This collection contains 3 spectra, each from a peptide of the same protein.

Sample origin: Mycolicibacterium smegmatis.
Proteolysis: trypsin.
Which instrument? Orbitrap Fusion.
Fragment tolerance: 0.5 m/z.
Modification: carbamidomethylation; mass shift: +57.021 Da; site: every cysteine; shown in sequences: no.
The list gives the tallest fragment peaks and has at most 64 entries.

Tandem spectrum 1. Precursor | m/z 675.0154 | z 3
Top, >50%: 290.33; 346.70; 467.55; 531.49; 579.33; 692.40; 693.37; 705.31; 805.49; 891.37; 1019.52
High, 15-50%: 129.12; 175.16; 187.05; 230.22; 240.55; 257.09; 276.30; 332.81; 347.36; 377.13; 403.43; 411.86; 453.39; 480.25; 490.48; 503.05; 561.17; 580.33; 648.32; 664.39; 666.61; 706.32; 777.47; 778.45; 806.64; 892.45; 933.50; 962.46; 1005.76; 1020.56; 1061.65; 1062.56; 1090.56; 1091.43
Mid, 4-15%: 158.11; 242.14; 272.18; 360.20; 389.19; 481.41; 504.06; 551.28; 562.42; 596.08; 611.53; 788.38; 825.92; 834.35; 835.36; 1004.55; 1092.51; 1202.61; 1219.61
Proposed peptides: {"RGHEVIIQAGAGEGSAISDR": "99%"}
Assigned peaks: 129.12 (a1) | 158.11 (y1-NH3) | 175.16 (y1) | 272.18 (y2-H2O) | 290.33 (b5^2 or y2) | 346.70 (b6^2) | 360.20 (y3-NH3) | 377.13 (y3) | 403.43 (b7^2) | 467.55 (b8^2) | 480.25 (b4) | 503.05 (b9^2) | 531.49 (b10^2) | 579.33 (b5) | 648.32 (y6) | 666.61 (y14^2) | 692.40 (b6) | 705.31 (y7) | 706.32 (y7 M+1) | 777.47 (a7) | 788.38 (b7-NH3) | 805.49 (b7) | 806.64 (b7 M+1) | 834.35 (y8) | 891.37 (y9) | 892.45 (y9 M+1) | 933.50 (b8) | 962.46 (y10) | 1004.55 (b9) | 1019.52 (y11) | 1020.56 (y11 M+1) | 1061.65 (b10) | 1062.56 (b10 M+1) | 1090.56 (y12) | 1091.43 (y12 M+1)

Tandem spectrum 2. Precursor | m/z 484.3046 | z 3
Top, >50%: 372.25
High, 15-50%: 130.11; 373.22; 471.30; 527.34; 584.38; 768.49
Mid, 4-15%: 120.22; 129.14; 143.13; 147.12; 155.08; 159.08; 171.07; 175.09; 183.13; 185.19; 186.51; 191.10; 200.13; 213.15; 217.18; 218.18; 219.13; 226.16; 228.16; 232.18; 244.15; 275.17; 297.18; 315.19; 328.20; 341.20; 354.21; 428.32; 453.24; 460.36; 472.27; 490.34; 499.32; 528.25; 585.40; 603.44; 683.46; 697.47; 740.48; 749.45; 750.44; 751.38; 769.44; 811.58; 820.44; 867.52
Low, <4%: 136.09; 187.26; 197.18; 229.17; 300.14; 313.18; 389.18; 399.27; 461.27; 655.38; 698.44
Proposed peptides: {"KADLVIGAVLVPGAK": "99%"}
Assigned peaks: 129.14 (y1-H2O) | 130.11 (y1-NH3) | 147.12 (y1) | 183.13 (b2-NH3) | 218.18 (y2) | 275.17 (y3) | 297.18 (b3-H2O) | 315.19 (b3) | 354.21 (y4-H2O) | 372.25 (y4) | 373.22 (y4 M+1) | 428.32 (b4) | 471.30 (y5) | 472.27 (y5 M+1) | 499.32 (a5) | 527.34 (b5) | 528.25 (b5 M+1) | 584.38 (y6) | 585.40 (y6 M+1) | 683.46 (y7) | 697.47 (b7) | 698.44 (b7 M+1) | 750.44 (b8-H2O) | 751.38 (b8-H2O M+1) | 768.49 (b8) | 769.44 (b8 M+1) | 811.58 (y9) | 867.52 (b9)

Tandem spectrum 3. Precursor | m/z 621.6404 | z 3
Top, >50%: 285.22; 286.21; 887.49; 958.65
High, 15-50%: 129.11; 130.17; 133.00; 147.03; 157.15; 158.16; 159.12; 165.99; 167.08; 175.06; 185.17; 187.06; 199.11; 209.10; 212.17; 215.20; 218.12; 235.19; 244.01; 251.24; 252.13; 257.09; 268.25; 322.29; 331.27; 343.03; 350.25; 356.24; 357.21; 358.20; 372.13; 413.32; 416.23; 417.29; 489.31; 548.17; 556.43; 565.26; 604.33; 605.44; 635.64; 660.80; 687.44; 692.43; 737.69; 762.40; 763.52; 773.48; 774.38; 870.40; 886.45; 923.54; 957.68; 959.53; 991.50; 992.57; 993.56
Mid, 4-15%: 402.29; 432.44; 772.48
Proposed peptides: {"LADKGWQAACASDSALAK": "99%"}
Assigned peaks: 129.11 (y1-H2O) | 147.03 (y1) | 157.15 (a2) | 159.12 (imm(W)) | 185.17 (b2) | 218.12 (y2) | 331.27 (y3) | 402.29 (y4) | 489.31 (y5) | 604.33 (y6) | 762.40 (y8) | 870.40 (b8) | 993.56 (y10)

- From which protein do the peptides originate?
  Alanine dehydrogenase (ald, A0QVQ8).

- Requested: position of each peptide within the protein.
  RGHEVIIQAGAGEGSAISDR (29-48), KADLVIGAVLVPGAK (231-245), LADKGWQAACASDSALAK (324-341).

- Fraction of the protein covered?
  Of the 371 residues in the protein, the peptides cover 53, or 14%.